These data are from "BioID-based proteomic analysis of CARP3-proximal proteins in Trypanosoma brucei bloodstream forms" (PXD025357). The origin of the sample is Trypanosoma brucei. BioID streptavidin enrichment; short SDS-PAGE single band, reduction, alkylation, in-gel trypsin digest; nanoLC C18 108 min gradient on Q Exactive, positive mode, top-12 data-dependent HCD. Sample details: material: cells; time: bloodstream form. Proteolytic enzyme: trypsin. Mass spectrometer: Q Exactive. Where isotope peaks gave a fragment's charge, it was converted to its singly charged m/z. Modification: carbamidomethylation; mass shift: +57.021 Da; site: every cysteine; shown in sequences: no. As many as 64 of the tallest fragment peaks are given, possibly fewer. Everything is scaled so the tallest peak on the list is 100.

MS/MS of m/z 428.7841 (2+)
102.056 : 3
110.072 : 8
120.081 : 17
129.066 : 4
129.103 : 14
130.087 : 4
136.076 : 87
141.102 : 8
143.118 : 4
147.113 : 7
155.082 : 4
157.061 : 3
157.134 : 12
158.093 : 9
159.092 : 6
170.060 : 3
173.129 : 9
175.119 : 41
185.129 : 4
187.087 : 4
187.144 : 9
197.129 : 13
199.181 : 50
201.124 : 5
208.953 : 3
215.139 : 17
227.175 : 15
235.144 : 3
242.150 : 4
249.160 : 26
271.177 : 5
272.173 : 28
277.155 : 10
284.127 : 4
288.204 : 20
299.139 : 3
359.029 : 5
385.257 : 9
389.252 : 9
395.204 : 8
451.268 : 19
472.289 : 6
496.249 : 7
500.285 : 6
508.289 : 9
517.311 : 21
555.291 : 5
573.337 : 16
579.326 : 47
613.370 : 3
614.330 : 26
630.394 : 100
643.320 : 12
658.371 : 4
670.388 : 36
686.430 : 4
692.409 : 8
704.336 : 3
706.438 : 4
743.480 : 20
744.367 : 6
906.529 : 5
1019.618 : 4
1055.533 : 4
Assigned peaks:
mz,ion
630.394,y5
199.181,a2
175.119,y1
517.311,y4
743.480,y6
288.204,y2
227.175,b2
389.252,y3
158.093,y1-17
500.285,y4-17
271.177,y2-17
613.370,y5-17
Top hit: IILQTIR (confident, 99%)
Mods: none
Share of listed intensity explained: 34%
Protein match: NGG1 interacting factor 3-like (Tb11.02.5000, Q384V6)
Protein positions: 88-94
Observed mass: 855.554 Da
Residues the ladder does not order: none